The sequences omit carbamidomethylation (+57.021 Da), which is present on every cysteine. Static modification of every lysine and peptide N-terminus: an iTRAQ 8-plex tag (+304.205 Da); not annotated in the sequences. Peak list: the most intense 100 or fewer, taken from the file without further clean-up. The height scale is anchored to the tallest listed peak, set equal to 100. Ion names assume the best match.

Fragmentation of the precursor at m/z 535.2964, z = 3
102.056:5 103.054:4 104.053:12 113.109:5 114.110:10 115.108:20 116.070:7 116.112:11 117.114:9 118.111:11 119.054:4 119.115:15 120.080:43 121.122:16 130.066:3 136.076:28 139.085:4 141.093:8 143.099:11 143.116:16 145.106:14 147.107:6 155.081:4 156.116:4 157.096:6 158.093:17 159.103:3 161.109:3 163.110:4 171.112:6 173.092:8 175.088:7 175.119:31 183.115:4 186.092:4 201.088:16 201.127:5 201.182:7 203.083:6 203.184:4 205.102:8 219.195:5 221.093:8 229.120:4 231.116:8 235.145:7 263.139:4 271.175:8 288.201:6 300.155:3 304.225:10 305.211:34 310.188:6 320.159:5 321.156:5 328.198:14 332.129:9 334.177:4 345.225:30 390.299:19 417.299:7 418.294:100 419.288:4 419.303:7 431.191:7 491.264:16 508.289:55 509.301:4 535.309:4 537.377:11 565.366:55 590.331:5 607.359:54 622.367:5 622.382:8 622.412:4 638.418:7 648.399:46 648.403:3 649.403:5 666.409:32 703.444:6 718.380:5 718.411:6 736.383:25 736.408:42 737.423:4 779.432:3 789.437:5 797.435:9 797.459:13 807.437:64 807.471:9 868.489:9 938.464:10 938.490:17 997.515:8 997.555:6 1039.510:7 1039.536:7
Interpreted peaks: {"418.294": "b1", "807.437": "y7", "508.289": "y4", "565.366": "b2", "607.359": "y5", "736.408": "y6", "305.211": "cleaved tag", "666.409": "b3", "175.119": "y1", "345.225": "y3", "136.076": "immonium Y", "115.108": "reporter ion", "390.299": "a1", "158.093": "y1-NH3", "491.264": "y4-NH3", "121.122": "reporter ion", "201.088": "internal AE", "119.115": "reporter ion", "328.198": "y3-NH3", "797.459": "b4", "104.053": "immonium M", "537.377": "a2", "118.111": "reporter ion", "116.112": "reporter ion", "114.110": "reporter ion", "938.464": "y8", "868.489": "b5", "117.114": "reporter ion", "332.129": "internal MAE", "173.092": "internal AE-CO", "271.175": "y2-NH3", "221.093": "internal YG", "997.515": "b6", "1039.536": "y9", "235.145": "internal VY-CO", "638.418": "a3", "171.112": "internal GI", "203.083": "internal MA", "288.201": "y2", "718.380": "y6-H2O", "102.056": "immonium E", "113.109": "reporter ion", "320.159": "internal VYG", "789.437": "y7-H2O", "590.331": "y5-NH3", "229.120": "internal EV", "263.139": "internal VY", "334.177": "internal YGI", "300.155": "internal AEV", "779.432": "b4-H2O", "648.403": "b3-H2O"}
Candidate peptides:
  IFTMAEVYGIR - almost certain
Elemental formula: C67[13C]7H118N17[15N]O19S; Precursor mass error: -4.5 ppm; Share of listed intensity explained: 68%; Backbone bonds with an ion: 10 of 10; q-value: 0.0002; Protein: Importin-9 (Ipo9, Q91YE6); Location: 196-206; Taxon: Mus musculus; Precursor neutral mass: 1602.867 Da; Order not shown by the fragments: none

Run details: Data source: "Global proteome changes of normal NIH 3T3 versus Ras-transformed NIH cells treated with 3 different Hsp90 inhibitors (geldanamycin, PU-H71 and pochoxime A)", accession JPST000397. Sample source (organism): Mus musculus. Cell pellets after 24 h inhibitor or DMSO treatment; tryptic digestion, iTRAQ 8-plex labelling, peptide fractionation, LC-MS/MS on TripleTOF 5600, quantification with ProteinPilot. Recorded for this sample: material: cultured fibroblast cells; time: 24 h treatment; medium: DMEM with 10% fetal bovine serum; mixed in run: normal NIH-3T3 and Ras-transformed NIH-3T3 cells treated with vehicle (DMSO), geldanamycin, PU-H71 or pochoxime A. The peptides result from digestion with trypsin. Measurements were performed with TripleTOF 5600 as the instrument.